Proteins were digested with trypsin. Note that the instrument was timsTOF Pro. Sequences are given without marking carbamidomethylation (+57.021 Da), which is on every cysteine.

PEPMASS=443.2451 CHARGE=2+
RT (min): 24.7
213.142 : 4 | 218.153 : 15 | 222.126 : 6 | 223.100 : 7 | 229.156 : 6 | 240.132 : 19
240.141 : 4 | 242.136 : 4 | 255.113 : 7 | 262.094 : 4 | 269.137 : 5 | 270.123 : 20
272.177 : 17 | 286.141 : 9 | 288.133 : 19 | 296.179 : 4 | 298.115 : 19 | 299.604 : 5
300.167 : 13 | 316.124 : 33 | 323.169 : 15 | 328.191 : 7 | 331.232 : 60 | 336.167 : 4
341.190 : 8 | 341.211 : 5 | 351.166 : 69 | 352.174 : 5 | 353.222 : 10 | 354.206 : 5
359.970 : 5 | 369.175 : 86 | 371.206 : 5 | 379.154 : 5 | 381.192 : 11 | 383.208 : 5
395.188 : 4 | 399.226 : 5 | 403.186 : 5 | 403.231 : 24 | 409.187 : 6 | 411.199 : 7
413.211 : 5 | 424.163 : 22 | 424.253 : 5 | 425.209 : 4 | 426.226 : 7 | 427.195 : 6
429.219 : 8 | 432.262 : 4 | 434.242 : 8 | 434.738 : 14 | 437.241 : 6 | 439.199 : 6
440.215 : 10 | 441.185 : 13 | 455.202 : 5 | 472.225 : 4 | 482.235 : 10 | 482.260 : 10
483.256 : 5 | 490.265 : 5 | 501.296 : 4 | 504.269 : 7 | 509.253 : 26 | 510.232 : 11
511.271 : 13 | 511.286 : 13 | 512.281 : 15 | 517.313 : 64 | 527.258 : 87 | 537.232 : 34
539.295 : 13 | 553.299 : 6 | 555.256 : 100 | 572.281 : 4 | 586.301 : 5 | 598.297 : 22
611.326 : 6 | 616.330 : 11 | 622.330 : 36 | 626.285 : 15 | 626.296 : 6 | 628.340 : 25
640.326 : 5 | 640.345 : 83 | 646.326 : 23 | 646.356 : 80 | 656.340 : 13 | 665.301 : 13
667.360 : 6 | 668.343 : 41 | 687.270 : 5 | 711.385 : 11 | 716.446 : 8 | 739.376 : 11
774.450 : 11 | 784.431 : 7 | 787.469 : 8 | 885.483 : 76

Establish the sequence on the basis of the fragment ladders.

Converting the precursor at m/z 443.2451 (2+) to neutral mass gives 884.476 Da.

Starting from water plus a proton (19.018), the y series reads from the C-terminus:
y2 218.153: +199.135 = a gap, perhaps A + K
y3 331.232: +113.079 = L/I
y4 517.313: +186.081 = W
y5 646.356: +129.043 = E
y6 774.450: +128.094 = K
Beyond the last y ion, up to the whole peptide (MH+): 111.03 = a gap that this step does not resolve

b ions read from the N-terminal end; the starting point is a proton (1.007):
b(n) 240.132: +239.125 = a gap that this step does not resolve
b(n) 369.175: +129.043 = E
b(n) 555.256: +186.081 = W
b(n) 668.343: +113.087 = L/I
b(n) 739.376: +71.033 = A
From the final b ion to the whole peptide (MH+ minus water): 128.10 = K

Reading, N- to C-terminus: {111.03}KEWLAK (unresolved stretches are given as masses). I and L are not distinguished.

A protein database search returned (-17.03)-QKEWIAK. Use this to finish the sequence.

111.03 Da is (-17.03)-Q, whose residues add up to 111.032.
The whole peptide comes to 884.476 Da, against 884.476 measured.

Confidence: 0.99
Identified fragments:
  218.153 y2
  222.126 b2-H2O
  240.132 b2
  331.232 y3
  351.166 b3-H2O
  369.175 b3
  371.206 WIA internal
  434.242 prec-H2O^2
  434.738 prec-NH3^2
  517.313 y4
  527.258 a4
  555.256 b4
  628.340 y5-H2O
  640.345 a5
  646.356 y5
  668.343 b5
  711.385 a6
  739.376 b6
  774.450 y6
  885.483 prec